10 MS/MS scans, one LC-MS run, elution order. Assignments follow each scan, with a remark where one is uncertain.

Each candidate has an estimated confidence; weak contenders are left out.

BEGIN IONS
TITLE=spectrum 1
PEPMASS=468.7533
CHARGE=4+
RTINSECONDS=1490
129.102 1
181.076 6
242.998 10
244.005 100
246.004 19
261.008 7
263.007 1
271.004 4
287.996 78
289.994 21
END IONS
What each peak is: -
Proposed sequence: DIDKGEVSARQELKQR
Estimated confidence: less likely
Alternative assignments: -

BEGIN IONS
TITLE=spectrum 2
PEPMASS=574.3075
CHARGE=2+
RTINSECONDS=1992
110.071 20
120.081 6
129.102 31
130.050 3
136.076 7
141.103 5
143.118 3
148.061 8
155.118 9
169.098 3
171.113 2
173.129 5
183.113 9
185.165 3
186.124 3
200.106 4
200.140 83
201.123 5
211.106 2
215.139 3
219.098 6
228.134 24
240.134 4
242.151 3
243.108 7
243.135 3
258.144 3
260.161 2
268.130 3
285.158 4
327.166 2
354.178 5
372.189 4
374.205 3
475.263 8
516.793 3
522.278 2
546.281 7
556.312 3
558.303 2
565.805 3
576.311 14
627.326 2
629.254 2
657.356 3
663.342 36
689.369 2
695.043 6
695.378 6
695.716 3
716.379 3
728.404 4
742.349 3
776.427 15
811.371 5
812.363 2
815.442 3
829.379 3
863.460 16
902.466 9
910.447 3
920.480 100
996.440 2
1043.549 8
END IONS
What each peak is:
143.118: int. IG-CO
171.113: int. IG
173.129: int. SL-CO
183.113: int. SL-H2O
200.140: a2
201.123: int. SL
211.106: b2-NH3
228.134: b2
240.134: int. IGS-H2O
258.144: int. IGS
268.130: b3-NH3
285.158: b3
354.178: b4-H2O
372.189: b4
475.263: y5
558.303: y6-H2O
576.311: y6
663.342: y7
776.427: y8
863.460: y9
902.466: y10-H2O
920.480: y10
Proposed sequence: NIGSLSTGGRVS
Estimated confidence: almost certain
Alternative assignments: -
Molecular formula: C46H82N16O18

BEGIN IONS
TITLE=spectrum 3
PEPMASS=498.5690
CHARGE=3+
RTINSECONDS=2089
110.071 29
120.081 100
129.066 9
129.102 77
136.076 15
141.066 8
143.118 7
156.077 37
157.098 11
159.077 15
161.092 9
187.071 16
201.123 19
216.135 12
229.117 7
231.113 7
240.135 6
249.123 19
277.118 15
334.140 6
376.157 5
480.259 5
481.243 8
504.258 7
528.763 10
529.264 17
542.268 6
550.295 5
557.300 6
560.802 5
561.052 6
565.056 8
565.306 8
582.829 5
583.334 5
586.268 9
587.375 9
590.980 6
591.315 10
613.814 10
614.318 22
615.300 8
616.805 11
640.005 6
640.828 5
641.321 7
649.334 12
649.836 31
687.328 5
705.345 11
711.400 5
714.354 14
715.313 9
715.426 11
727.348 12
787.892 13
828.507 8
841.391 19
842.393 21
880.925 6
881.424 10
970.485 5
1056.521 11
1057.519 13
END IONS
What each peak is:
110.071: imm. H
120.081: imm. F
136.076: imm. Y
156.077: y1
376.157: y3
504.258: y4
586.268: b4
615.300: y5-NH3
715.313: b5
Proposed sequence: NREWEFQKYGH
Estimated confidence: more likely than not
Alternative assignments: -
Likely co-fragmented peptide: AGVGEFEAGISKNGQTREH (4+), giving b2 129.066, y4 542.268, y6 727.348, y7 841.391, y9 1056.521

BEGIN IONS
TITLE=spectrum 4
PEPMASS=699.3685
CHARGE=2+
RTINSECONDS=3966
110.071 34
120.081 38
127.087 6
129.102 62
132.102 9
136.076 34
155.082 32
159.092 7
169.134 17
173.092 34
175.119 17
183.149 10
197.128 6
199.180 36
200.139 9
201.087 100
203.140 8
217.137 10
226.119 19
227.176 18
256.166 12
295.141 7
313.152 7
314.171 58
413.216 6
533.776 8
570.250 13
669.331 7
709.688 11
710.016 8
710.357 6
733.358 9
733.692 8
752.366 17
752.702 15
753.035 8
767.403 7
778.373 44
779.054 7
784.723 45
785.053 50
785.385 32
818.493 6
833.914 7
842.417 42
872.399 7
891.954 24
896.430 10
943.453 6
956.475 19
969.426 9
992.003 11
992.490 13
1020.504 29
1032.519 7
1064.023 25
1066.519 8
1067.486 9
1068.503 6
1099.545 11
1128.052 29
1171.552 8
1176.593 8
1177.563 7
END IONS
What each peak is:
120.081: imm. F
132.102: y1
136.076: imm. Y
199.180: a2
203.140: y2
227.176: b2
767.403: y7
896.430: y8
1032.519: b10
1171.552: y11
Proposed sequence: LLAGFEDKSAYAL
Estimated confidence: about even
Alternative assignments: -

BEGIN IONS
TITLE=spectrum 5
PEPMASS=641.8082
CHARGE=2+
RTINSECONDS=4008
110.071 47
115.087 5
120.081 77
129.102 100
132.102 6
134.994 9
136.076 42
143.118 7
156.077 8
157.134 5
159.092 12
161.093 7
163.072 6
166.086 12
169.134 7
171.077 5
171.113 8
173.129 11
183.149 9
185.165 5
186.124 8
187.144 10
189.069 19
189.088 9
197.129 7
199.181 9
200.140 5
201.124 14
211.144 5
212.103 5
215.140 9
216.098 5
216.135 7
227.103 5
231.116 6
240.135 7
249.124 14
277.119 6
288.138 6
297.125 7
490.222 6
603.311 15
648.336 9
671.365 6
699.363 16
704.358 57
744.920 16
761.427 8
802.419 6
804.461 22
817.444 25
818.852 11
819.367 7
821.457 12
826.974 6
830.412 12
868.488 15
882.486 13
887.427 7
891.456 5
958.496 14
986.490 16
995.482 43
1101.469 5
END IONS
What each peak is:
120.081: imm. F
166.086: y1
189.069: b2
288.138: b3
297.125: y2
671.365: a7
699.363: b7
830.412: b8
887.427: b9
958.496: a10
986.490: b10
995.482: y9
Proposed sequence: MGVPGRTMGVMF
Estimated confidence: highly likely
Alternative assignments: -
Molecular formula: C55H91N15O14S3
Protein: Eukaryotic translation initiation factor 3 subunit F (EIF3F, O00303)

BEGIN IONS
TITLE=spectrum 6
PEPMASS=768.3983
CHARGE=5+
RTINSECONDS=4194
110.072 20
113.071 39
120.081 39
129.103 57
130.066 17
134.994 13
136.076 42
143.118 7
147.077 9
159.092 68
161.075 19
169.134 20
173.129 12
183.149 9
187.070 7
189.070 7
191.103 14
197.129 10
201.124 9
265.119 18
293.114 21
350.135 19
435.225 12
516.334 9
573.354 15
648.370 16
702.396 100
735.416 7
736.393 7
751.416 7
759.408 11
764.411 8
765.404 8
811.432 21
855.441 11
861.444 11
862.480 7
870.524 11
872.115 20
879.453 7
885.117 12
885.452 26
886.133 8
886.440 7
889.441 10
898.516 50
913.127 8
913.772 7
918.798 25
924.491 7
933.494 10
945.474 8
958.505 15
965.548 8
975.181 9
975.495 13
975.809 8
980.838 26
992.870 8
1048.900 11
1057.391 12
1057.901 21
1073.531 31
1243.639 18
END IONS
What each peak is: -
Proposed sequence: unassigned

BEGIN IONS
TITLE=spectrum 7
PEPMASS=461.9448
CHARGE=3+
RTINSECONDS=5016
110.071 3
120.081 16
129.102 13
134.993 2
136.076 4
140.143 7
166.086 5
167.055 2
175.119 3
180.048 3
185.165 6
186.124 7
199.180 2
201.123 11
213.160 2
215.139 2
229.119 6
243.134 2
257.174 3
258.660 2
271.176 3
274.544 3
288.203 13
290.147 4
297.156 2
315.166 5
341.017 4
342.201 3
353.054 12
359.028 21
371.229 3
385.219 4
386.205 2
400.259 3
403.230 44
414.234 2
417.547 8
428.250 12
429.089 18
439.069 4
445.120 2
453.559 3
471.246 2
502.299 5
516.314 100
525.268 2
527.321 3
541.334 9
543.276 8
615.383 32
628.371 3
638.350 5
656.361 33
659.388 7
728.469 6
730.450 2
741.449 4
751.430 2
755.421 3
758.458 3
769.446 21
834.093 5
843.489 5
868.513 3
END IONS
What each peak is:
185.165: int. LV-CO
186.124: b2
201.123: int. ID-CO
213.160: int. LV
215.139: int. EI-CO
229.119: int. ID
243.134: int. EI
258.660: y4^2+
288.203: y2
297.156: b3-H2O
315.166: b3
342.201: int. IID
371.229: int. KEI
385.219: y3-H2O
386.205: y3-NH3
400.259: a4
403.230: y3
428.250: b4
471.246: int. EIID
516.314: y4
541.334: b5
615.383: y5
628.371: a6
638.350: b6-H2O
656.361: b6
728.469: y6
741.449: a7
751.430: b7-H2O
769.446: b7
843.489: y7
868.513: b8
Proposed sequence: GKEIIDLVLDRI
Estimated confidence: almost certain
Alternative assignments: -
Molecular formula: C62H110N16O19

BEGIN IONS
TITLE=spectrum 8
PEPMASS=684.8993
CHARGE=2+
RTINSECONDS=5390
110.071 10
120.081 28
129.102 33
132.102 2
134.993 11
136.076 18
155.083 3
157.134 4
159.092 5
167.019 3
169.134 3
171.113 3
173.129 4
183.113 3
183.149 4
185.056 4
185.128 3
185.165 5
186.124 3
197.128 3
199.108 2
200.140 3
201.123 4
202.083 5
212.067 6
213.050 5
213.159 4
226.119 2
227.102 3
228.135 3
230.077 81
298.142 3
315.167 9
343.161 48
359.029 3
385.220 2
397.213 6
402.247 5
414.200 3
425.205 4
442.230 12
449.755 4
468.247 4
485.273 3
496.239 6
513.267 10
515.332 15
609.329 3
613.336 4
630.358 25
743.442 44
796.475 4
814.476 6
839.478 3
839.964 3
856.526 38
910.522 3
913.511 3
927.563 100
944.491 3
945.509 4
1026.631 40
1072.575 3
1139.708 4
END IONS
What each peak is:
132.102: y1
157.134: int. AI-CO
171.113: int. VA
185.128: int. AI
185.165: int. LV-CO
200.140: int. NL-CO
202.083: a2
212.067: b2-H2O
213.050: b2-NH3
213.159: int. LV
228.135: int. NL
230.077: b2
315.167: a3
343.161: b3
385.220: y3-NH3
402.247: y3
425.205: b4-NH3
442.230: b4
485.273: a5
496.239: b5-NH3
513.267: b5
515.332: y4
609.329: b6-NH3
613.336: y5-NH3
630.358: y5
743.442: y6
856.526: y7
927.563: y8
1026.631: y9
1139.708: y10
Proposed sequence: DNLVAILDINRL
Estimated confidence: almost certain
Alternative assignments: -
Molecular formula: C60H105N17O19
Protein: Transketolase (TKT, P29401)

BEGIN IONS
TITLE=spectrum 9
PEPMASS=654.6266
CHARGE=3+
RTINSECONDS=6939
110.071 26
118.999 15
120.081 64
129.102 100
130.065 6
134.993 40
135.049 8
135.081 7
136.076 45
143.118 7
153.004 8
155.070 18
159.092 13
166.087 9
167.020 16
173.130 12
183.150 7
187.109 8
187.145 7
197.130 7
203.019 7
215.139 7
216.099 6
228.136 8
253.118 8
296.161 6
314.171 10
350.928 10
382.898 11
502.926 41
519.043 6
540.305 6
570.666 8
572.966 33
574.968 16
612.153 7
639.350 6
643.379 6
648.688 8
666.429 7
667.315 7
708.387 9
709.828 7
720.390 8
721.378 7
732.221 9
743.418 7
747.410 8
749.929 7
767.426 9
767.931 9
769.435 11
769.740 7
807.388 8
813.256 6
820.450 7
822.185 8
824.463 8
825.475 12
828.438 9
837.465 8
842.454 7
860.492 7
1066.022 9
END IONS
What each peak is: -
Proposed sequence: unidentified

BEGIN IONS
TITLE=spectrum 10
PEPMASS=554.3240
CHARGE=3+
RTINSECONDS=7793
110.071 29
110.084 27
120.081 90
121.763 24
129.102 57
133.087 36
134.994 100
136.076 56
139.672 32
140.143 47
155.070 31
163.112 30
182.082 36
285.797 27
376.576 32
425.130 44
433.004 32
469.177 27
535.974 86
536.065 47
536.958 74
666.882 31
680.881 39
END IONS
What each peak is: -
Proposed sequence: no confident match

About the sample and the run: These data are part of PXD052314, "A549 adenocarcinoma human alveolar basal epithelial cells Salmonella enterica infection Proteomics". The study covers Escherichia coli and Homo sapiens. The study asks whether proteasome-derived peptides act as antimicrobial defense peptides and how proteasome composition changes during bacterial infection. A549 lung epithelial cells were infected with Salmonella enterica for 1 or 4 hours in triplicate and analysed by whole-cell shotgun proteomics, peptidomics of proteasome-derived peptides (MAPP) and proteasome pull-down proteomics. Recorded for this sample: strain: A549; material: cells. Measurement was carried out with no protease digestion. The instrument in this experiment was Orbitrap Exploris 480; ions were fragmented by HCD.